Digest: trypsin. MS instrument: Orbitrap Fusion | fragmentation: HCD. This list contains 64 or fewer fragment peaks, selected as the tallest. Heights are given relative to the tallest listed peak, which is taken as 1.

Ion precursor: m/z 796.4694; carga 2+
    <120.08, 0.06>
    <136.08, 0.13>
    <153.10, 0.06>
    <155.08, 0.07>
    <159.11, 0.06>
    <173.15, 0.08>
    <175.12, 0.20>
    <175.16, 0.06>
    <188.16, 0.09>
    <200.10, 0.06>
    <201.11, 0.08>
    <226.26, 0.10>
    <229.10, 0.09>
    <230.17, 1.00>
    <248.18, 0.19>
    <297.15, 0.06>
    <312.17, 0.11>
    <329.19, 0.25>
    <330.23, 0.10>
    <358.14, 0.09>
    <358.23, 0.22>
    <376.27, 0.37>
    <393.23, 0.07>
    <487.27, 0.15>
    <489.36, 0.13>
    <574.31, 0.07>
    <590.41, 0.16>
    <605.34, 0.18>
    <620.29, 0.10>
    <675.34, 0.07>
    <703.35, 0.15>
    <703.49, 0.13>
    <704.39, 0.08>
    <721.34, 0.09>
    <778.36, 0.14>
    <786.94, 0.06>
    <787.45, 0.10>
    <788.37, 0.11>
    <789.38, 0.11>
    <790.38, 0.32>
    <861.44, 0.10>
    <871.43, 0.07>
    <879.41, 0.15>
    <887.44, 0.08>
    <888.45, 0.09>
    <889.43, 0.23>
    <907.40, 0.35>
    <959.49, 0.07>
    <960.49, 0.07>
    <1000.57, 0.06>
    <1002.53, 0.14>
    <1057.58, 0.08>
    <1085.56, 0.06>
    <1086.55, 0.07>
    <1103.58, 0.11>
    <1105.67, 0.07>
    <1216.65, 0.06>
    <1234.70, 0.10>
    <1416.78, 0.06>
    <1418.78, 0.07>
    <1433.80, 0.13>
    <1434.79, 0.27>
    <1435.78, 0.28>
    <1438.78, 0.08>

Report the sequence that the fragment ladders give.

Precursor m/z = 796.4694, charge = 2+, neutral mass = 1590.924 Da.

Start at 19.018 (water plus a proton) and follow the y series from the C-terminus:
y1 376.27: +357.25 = K(+229.16)
y2 489.36: +113.09 = L/I
y3 590.41: +101.05 = T
y4 703.49: +113.08 = L/I
y(n) 1105.67: +402.18 = residues left unassigned
y(n) 1234.70: +129.03 = E
End of the y ladder to MH+: 357.23 = Q with the terminal +229.16

Start at 1.007 (a proton) and follow the b series from the N-terminus:
b1 358.23: +357.22 = Q with the terminal +229.16
b2 487.27: +129.04 = E
b3 574.31: +87.04 = S
b4 703.35: +129.04 = E
b5 790.38: +87.03 = S
b7 1002.53: +212.15 = maybe L/I + V; order not shown
b8 1103.58: +101.05 = T
b9 1216.65: +113.07 = L/I
Delta (MH+ - H2O - last b): 357.27 = K(+229.16)

Across the two ladders, b 790.38 to the complement of y 703.49: 99.07 = V

[TMT6plex]-QESESVLTLK[TMT6plex] matches; calculated mass 1590.923 Da. The masses do not tell L from I, so that choice is not read from the ladders.

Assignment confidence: confident, 99%
What each peak is:
230.17	whole tag
330.23	a1
358.23	b1
376.27	y1
487.27	b2
489.36	y2
574.31	b3
590.41	y3
703.35	b4
703.49	y4
790.38	b5
1002.53	b7
1085.56	b8-H2O
1086.55	b8-NH3
1103.58	b8
1105.67	y8
1216.65	b9
1234.70	y9